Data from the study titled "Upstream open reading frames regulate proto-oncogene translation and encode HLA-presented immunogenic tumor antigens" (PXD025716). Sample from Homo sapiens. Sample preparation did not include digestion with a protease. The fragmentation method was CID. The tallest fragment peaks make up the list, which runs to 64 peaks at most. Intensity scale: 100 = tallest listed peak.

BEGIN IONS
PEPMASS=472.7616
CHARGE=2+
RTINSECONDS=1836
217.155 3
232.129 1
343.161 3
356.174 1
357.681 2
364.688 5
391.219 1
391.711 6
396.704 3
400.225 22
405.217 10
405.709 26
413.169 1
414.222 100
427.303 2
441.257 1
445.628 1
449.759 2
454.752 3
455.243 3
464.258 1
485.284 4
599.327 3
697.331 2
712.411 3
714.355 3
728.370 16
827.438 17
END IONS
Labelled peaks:
ion	m/z
y2+	217.155
b5+	485.284
b6+	599.327
b7+	728.370
b7++	364.688
b8+	827.438
b8++	414.222
b7-NH3++	356.174
b8-H2O++	405.217
b8-NH3++	405.709
internal NEV	343.161
Potential peptides: {"GRSAINEVV": "99%"}
Error: -0.0 ppm | Matched intensity: 77% | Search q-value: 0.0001 | Organism: Homo sapiens | Measured neutral mass: 943.509 Da | Residues the ladder does not order: G1-I5